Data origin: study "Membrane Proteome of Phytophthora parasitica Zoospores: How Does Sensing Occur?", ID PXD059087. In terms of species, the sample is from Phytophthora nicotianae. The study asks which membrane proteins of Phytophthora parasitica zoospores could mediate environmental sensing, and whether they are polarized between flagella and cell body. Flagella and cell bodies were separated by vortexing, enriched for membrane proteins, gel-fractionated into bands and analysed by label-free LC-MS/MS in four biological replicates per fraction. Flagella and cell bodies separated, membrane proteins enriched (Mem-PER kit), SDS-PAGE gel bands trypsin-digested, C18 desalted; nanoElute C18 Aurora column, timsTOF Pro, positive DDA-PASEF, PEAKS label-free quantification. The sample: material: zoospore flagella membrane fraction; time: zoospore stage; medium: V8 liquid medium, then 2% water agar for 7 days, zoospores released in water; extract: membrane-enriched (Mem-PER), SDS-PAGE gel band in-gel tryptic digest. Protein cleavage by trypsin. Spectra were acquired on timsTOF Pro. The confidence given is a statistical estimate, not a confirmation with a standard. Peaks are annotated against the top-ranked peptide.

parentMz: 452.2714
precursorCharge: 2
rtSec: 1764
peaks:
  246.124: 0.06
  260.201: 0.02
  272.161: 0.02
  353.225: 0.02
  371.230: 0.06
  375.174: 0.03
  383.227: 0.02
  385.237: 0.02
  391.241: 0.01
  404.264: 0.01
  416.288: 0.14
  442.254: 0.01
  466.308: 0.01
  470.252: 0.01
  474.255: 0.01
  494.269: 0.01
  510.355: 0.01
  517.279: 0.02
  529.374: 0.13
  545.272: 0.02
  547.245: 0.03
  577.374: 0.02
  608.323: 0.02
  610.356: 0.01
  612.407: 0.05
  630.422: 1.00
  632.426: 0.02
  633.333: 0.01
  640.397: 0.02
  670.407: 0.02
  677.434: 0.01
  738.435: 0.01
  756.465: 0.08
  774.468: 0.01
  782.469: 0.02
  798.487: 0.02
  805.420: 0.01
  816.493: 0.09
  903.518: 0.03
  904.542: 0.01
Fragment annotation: 260.201 y2 | 416.288 y4 | 529.374 y5 | 630.422 y6 | 816.493 y7 | 545.272 b5 | 612.407 y6-H2O | 798.487 y7-H2O | 246.124 a2 | 517.279 a5 | 272.161 internal-TIG | 371.230 internal-TIGV
Peptide: SWTIGVLK
Chance of being right: 0.99
Elemental formula: C43H70N10O11
Calculated monoisotopic mass: 902.5226 Da
Explained intensity: 76%
Bonds covered: 6 of 7
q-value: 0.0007
Precursor neutral mass: 902.528 Da
Order not fixed by the main ion series: L7-K8